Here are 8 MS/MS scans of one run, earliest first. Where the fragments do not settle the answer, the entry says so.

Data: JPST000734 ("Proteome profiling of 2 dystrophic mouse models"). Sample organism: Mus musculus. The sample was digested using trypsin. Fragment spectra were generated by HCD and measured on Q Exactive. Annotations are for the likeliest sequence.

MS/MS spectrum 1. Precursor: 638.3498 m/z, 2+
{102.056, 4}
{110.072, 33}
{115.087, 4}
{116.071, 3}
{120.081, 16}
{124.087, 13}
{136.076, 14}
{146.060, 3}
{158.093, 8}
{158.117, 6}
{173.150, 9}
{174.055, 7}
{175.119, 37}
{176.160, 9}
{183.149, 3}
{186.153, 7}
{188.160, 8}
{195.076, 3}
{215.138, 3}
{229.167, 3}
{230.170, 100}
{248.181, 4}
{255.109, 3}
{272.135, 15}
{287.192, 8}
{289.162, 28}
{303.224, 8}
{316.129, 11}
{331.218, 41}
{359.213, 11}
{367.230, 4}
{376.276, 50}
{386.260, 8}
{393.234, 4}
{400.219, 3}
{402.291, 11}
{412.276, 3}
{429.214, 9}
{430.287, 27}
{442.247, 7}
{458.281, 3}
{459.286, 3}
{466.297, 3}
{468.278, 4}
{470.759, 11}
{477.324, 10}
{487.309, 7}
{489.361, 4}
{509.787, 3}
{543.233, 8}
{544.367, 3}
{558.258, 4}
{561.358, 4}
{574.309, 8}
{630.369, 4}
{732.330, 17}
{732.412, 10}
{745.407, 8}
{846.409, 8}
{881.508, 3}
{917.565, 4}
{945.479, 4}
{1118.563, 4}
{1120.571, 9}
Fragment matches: 175.119 = y1 +R, 289.162 = y2 +N, 846.409 = y6, 945.479 = y7 +V, 331.218 = b1 +(+229.16)-T, 430.287 = b2 +V, 745.407 = b4 +PW(+31.99), 158.093 = y1-NH3, 272.135 = y2-NH3, 732.330 = y5-NH3, 412.276 = b2-H2O, 303.224 = a1, 402.291 = a2, 429.214 = internal-PW(+31.99)L, 558.258 = internal-PW(+31.99)LE, 102.056 = Imm-E, 230.170 = whole tag
Candidate peptides: {"(+229.16)-TVPW(+31.99)LENR": 0.90}
Modifications: a TMT 6/10/11-plex tag on the N-terminus and dioxidation on W4
Mass error: +2.2 ppm
Share of listed intensity explained: 47%
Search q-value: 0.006
From protein: Alpha-actinin-3 (Actn3, O88990)
Location: 306-313
Neutral mass: 1274.685 Da
Order not fixed by the main ion series: P3-W4, L5-E6

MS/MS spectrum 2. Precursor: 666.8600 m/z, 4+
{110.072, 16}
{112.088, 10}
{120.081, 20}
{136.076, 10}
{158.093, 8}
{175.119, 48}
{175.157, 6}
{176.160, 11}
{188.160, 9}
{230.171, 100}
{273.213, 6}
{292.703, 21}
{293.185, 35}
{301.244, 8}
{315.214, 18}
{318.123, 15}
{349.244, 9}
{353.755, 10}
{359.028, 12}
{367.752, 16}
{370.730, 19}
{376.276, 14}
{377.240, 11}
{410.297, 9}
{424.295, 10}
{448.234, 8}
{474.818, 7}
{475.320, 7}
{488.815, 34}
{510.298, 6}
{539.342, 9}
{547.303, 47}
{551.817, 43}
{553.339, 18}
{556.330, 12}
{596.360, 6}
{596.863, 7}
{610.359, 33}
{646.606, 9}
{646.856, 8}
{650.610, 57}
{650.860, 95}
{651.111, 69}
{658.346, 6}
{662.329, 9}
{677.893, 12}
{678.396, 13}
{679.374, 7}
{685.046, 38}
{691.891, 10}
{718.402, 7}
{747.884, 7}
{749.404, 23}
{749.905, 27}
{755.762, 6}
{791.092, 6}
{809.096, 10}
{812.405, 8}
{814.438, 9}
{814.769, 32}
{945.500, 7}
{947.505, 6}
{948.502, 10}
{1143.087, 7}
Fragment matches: 175.119 = y1 +R, 448.234 = y3 +LC(+57.02), 547.303 = y4 +V, 662.329 = y5 +D, 510.298 = y6++ +K(+229.16), 377.240 = b1 +(+229.16)-F, 367.752 = b2++ +K(+229.16), 424.295 = b3++ +L, 488.815 = b4++ +E, 553.339 = b5++ +E, 610.359 = b6++ +N, 691.891 = b7++ +Y, 749.404 = b8++ +D, 158.093 = y1-NH3, 318.123 = y2-NH3, 349.244 = a1, 650.610 = precursor-CH4SO++++, 112.088 = Imm-R-NH3, 120.081 = Imm-F, 136.076 = Imm-Y, 230.171 = whole tag, 650.860 = precursor-CH4SO++++ 13C, 651.111 = precursor-CH4SO++++ 13C2, 749.905 = b8++ 13C
Candidate peptides: {"(+229.16)-FK(+229.16)LEENYDM(+15.99)K(+229.16)DVLC(+57.02)R selected as M+1": 0.99}
Modifications: a TMT 6/10/11-plex tag on the N-terminus, a TMT 6/10/11-plex tag on K2, oxidation on M9, a TMT 6/10/11-plex tag on K10 and carbamidomethylation on C14
Share of listed intensity explained: 58%
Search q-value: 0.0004
From protein: NK13 (Serpinb6b, O08804)
Location: 276-290
Neutral mass: 2663.411 Da (M+1 peak)
Order not fixed by the main ion series: L13-C14

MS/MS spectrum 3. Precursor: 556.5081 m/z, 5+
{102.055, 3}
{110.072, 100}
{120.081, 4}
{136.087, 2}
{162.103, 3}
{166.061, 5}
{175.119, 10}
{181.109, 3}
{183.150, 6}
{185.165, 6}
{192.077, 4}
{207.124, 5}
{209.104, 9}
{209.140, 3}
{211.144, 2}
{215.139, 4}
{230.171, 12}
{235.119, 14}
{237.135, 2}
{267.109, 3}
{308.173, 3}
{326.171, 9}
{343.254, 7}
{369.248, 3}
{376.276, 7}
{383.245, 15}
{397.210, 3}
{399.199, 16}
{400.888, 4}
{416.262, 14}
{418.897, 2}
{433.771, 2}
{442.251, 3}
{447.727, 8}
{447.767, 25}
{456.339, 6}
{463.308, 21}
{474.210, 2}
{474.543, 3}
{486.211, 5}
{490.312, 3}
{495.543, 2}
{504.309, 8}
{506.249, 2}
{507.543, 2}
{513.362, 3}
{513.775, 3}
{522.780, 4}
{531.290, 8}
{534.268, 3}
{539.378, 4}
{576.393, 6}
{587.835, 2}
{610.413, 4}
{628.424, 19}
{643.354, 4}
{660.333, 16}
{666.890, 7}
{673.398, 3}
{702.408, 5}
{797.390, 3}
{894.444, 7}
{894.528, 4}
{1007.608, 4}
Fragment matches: 175.119 = y1 +R, 416.262 = y3 +LQ, 531.290 = y4 +D, 660.333 = y5 +E, 797.390 = y6 +H, 399.199 = y6++, 894.444 = y7 +P, 447.727 = y7++, 343.254 = b1 +(+229.16)-L, 456.339 = b2 +L, 628.424 = b4 +TA, 383.245 = b5++ +H, 894.528 = b6 +E, 447.767 = b6++, 1007.608 = b7 +L, 504.309 = b7++, 666.890 = b10++ +PLD, 702.408 = b11++ +A, 539.378 = b3-H2O, 610.413 = b4-H2O, 181.109 = internal-AH-CO, 183.150 = internal-LP-CO, 207.124 = internal-PH-CO, 209.104 = internal-AH, 209.140 = internal-HV-CO, 211.144 = internal-LP, 215.139 = internal-LT, 235.119 = internal-PH, 237.135 = internal-HV, 267.109 = internal-HE, 308.173 = internal-AHV, 326.171 = internal-PLD, 397.210 = internal-PLDA, 534.268 = internal-PLDAH, 102.055 = Imm-E, 110.072 = Imm-H, 230.171 = whole tag
Candidate peptides: {"(+229.16)-LLTAHELPLDAHVLEPHEDLQR selected as M+3": 0.99}
Modifications: a TMT 6/10/11-plex tag on the N-terminus
Share of listed intensity explained: 77%
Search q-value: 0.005
From protein: Splicing factor Cactin (Cactin, Q9CS00)
Location: 577-598
Neutral mass: 2777.504 Da (M+3 peak)
Order not fixed by the main ion series: T3-A4, P8-D10, H12-E15, L20-Q21

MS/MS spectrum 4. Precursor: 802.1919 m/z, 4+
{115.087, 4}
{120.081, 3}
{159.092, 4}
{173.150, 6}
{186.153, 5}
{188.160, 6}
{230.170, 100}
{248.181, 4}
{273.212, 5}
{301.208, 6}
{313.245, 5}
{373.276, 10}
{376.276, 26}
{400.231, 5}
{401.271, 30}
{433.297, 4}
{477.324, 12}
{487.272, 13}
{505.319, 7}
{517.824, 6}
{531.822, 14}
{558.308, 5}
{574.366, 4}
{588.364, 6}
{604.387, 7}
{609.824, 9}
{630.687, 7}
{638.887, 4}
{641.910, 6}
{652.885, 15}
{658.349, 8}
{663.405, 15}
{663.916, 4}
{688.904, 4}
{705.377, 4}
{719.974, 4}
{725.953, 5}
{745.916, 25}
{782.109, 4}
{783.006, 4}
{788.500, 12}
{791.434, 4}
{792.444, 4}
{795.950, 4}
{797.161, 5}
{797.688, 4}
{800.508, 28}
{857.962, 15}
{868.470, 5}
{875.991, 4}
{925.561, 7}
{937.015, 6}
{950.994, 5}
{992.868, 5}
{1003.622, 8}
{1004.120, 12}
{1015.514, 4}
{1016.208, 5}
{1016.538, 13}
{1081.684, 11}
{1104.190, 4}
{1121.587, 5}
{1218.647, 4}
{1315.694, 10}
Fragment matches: 376.276 = y1 +K(+229.16), 477.324 = y2 +T, 663.405 = y3 +W, 792.444 = y4 +E, 1121.587 = y7 +PTM, 1218.647 = y8 +P, 609.824 = y8++, 1315.694 = y9 +P, 658.349 = y9++, 857.962 = y13++, 950.994 = y15++ +AD, 1015.514 = y16++ +E, 301.208 = b1 +(+229.16)-A, 487.272 = b3 +GE, 558.308 = b4 +A, 705.377 = b5 +F, 531.822 = b6++ +K(+229.16), 588.364 = b7++ +L, 652.885 = b8++ +E, 745.916 = b10++ +AD, 630.687 = b14+++, 937.015 = b14-NH3++, 273.212 = a1, 797.688 = precursor-NH3++++, 400.231 = internal-VSGR, 120.081 = Imm-F, 159.092 = Imm-W, 230.170 = whole tag
Candidate peptides: {"(+229.16)-AGEAFK(+229.16)LEADVSGRPPPTMEWTK(+229.16) selected as M+1": 0.99}
Modifications: a TMT 6/10/11-plex tag on the N-terminus, a TMT 6/10/11-plex tag on K6 and a TMT 6/10/11-plex tag on K23
Share of listed intensity explained: 57%
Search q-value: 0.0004
From protein: Titin (Ttn, A2ASS6)
Location: 23264-23286
Neutral mass: 3204.738 Da (M+1 peak)
Order not fixed by the main ion series: G2-E3, A9-D10, V11-R14, P17-M19

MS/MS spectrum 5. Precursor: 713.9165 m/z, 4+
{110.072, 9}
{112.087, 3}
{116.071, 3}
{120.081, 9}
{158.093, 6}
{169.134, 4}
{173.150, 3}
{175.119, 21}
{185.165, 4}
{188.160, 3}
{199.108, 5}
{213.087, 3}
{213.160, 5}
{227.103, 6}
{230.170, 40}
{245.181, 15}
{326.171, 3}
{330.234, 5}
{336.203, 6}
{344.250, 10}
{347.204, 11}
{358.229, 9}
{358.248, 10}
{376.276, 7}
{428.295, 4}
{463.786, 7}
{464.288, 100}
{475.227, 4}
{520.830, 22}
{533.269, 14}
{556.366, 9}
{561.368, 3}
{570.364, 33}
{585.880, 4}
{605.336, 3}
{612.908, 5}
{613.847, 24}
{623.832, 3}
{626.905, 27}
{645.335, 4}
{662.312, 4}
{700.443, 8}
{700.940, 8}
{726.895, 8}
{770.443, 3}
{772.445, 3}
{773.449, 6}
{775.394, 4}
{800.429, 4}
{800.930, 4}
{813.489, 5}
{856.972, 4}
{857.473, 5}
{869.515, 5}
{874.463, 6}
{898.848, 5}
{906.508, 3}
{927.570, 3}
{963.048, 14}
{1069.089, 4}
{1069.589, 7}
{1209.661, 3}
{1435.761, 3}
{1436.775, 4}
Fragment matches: 175.119 = y1 +R, 347.204 = y3 +TA, 533.269 = y5 +GE, 662.312 = y6 +E, 775.394 = y7 +L, 874.463 = y8 +V, 613.847 = y11++ +PVR, 726.895 = y13++ +PE, 800.429 = y14++ +F, 856.972 = y15++ +L, 906.508 = y16++ +V, 963.048 = y17++ +I, 1069.089 = y19++ +PD, 358.229 = b1 +(+229.16)-Q, 358.248 = b2++ +K(+229.16), 927.570 = b4 +PD, 464.288 = b4++, 520.830 = b5++ +I, 570.364 = b6++ +V, 626.905 = b7++ +L, 700.443 = b8++ +F, 813.489 = b10++ +PE, 158.093 = y1-NH3, 1209.661 = y11-NH3, 605.336 = y11-NH3++, 1435.761 = y13-NH3, 330.234 = a1, 185.165 = internal-IV-CO, 199.108 = internal-PE-CO, 213.087 = internal-PD, 213.160 = internal-IV, 227.103 = internal-PE, 326.171 = internal-PDI, 112.087 = Imm-R-NH3, 120.081 = Imm-F, 230.170 = whole tag, 700.940 = b8++ 13C, 800.930 = y14++ 13C, 857.473 = y15++ 13C, 1069.589 = y19++ 13C, 1436.775 = y13-NH3 13C
Candidate peptides: {"(+229.16)-QK(+229.16)PDIVLFPEPVRVLEGETAR selected as M+1": 0.99}
Modifications: a TMT 6/10/11-plex tag on the N-terminus and a TMT 6/10/11-plex tag on K2
Share of listed intensity explained: 79%
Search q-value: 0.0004
From protein: Titin (Ttn, A2ASS6)
Location: 1845-1865
Neutral mass: 2851.637 Da (M+1 peak)
Order not fixed by the main ion series: P3-D4, P9-E10, P11-R13, G17-E18, T19-A20

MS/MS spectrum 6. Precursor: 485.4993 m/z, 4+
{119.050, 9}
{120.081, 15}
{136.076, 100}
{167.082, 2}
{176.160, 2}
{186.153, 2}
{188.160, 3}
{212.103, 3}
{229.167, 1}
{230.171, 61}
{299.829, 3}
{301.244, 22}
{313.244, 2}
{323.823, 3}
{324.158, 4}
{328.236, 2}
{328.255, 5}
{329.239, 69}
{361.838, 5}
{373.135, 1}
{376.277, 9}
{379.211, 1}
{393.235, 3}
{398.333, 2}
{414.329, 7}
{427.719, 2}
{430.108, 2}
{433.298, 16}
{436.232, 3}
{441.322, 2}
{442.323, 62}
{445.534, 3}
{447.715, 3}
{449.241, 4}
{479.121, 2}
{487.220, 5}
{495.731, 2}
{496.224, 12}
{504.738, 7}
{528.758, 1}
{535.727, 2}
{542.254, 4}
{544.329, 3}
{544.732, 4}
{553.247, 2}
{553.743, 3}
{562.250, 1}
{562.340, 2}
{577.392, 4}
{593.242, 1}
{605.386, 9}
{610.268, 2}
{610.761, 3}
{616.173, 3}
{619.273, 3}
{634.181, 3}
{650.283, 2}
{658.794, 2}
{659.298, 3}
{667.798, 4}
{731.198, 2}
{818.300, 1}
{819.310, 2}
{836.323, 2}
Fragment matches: no assignments
Candidate peptides: unknown
Neutral mass: 1937.968 Da

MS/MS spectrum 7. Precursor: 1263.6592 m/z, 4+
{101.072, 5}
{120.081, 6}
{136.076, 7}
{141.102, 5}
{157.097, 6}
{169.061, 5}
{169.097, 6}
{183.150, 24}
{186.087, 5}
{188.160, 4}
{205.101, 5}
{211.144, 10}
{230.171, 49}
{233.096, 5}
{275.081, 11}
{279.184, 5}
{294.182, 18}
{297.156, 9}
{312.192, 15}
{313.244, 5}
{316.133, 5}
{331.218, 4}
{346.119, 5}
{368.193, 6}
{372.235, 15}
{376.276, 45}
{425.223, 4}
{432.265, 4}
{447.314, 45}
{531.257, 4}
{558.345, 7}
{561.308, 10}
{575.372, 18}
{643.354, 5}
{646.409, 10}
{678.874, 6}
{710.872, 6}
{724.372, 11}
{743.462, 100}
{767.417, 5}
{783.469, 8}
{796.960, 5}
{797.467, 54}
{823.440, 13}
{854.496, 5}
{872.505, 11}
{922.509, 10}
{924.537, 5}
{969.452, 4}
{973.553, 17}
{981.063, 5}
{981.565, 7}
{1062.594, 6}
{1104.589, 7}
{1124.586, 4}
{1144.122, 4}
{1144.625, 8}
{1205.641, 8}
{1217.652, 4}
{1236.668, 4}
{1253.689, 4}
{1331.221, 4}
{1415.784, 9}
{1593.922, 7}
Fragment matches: 376.276 = y1 +K(+229.16), 447.314 = y2 +A, 575.372 = y3 +Q, 646.409 = y4 +A, 743.462 = y5 +P, 372.235 = y5++, 872.505 = y6 +E, 973.553 = y7 +T, 1104.589 = y8 +M, 1205.641 = y9 +T, 1415.784 = y11 +PI, 331.218 = b1 +(+229.16)-T, 432.265 = b2 +T, 561.308 = b3 +E, 724.372 = b4 +Y, 823.440 = b5 +V, 922.509 = b6 +V, 1236.668 = b9 +SNL, 1593.922 = b10 +K(+229.16), 797.467 = b10++, 981.063 = b14++, 1062.594 = b15++ +Y, 1144.122 = b16++ +Y, 1217.652 = b17++ +F, 1331.221 = b19++ +QV, 558.345 = y3-NH3, 854.496 = y6-H2O, 141.102 = internal-PA-CO, 157.097 = internal-GV, 169.097 = internal-PA, 183.150 = internal-PI-CO, 186.087 = internal-GQ, 205.101 = internal-TM-CO, 211.144 = internal-PI, 233.096 = internal-TM, 275.081 = internal-NC(+57.02), 294.182 = internal-PIT-H2O, 297.156 = internal-PAQ, 312.192 = internal-PIT, 346.119 = internal-NC(+57.02)A, 368.193 = internal-PGVN, 531.257 = internal-PGVNY, 101.072 = Imm-Q, 120.081 = Imm-F, 136.076 = Imm-Y, 230.171 = whole tag, 981.565 = b14++ 13C, 1144.625 = b16++ 13C
Candidate peptides: {"(+229.16)-TTEYVVSNLK(+229.16)PGVNYYFQVSAVNC(+57.02)AGQGEPITMTEPAQAK(+229.16) selected as M+2": 0.95}
Modifications: a TMT 6/10/11-plex tag on the N-terminus, a TMT 6/10/11-plex tag on K10, carbamidomethylation on C24 and a TMT 6/10/11-plex tag on K40
Share of listed intensity explained: 89%
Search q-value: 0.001
From protein: Titin (Ttn, A2ASS6)
Location: 29013-29052
Neutral mass: 5050.608 Da (M+2 peak)
Order not fixed by the main ion series: S7-L9, P11-N14, Q18-V19, S20-E29, P30-I31

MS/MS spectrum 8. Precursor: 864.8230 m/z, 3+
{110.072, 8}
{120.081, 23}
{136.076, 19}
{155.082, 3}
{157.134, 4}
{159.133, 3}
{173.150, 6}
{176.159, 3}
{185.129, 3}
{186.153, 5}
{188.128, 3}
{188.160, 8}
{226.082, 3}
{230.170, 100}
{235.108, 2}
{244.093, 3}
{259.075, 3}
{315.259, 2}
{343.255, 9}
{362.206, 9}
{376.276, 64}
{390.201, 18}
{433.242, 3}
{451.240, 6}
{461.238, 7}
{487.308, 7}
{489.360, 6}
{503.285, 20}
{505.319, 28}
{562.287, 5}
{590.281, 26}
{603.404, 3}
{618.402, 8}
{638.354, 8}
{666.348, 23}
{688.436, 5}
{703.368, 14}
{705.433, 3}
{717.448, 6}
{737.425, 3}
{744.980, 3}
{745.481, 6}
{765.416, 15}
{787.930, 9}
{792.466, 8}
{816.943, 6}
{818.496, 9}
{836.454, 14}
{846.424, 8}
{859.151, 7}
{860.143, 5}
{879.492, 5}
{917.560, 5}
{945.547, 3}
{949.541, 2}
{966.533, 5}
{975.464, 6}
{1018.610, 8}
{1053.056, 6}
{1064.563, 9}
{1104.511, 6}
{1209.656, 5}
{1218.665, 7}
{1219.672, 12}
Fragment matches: 376.276 = y1 +K(+229.16), 489.360 = y2 +L, 603.404 = y3 +N, 717.448 = y4 +N, 818.496 = y5 +T, 917.560 = y6 +V, 1018.610 = y7 +T, 688.436 = y8++ +K(+229.16), 744.980 = y9++ +L, 945.547 = y12++ +E(+14.02)EE, 390.201 = b1 +(+229.16)-C(+57.02), 461.238 = b2 +A, 590.281 = b3 +E, 703.368 = b4 +L, 846.424 = b5 +E(+14.02), 975.464 = b6 +E, 1104.511 = b7 +E, 787.930 = b9++ +LK(+229.16), 362.206 = a1, 433.242 = a2, 562.287 = a3, 859.151 = precursor-NH3+++, 230.170 = whole tag
Candidate peptides: {"(+229.16)-C(+57.02)AELE(+14.02)EELK(+229.16)TVTNNLK(+229.16)": 0.85, "anything else": 0.15}
Modifications: a TMT 6/10/11-plex tag on the N-terminus, carbamidomethylation on C1, methylation on E5, a TMT 6/10/11-plex tag on K9 and a TMT 6/10/11-plex tag on K16
Mass error: +0.9 ppm
Share of listed intensity explained: 51%
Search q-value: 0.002
From protein: Tropomyosin alpha-1 chain (Tpm1, P58771)
Location: 190-205
Neutral mass: 2591.447 Da
Order not fixed by the main ion series: none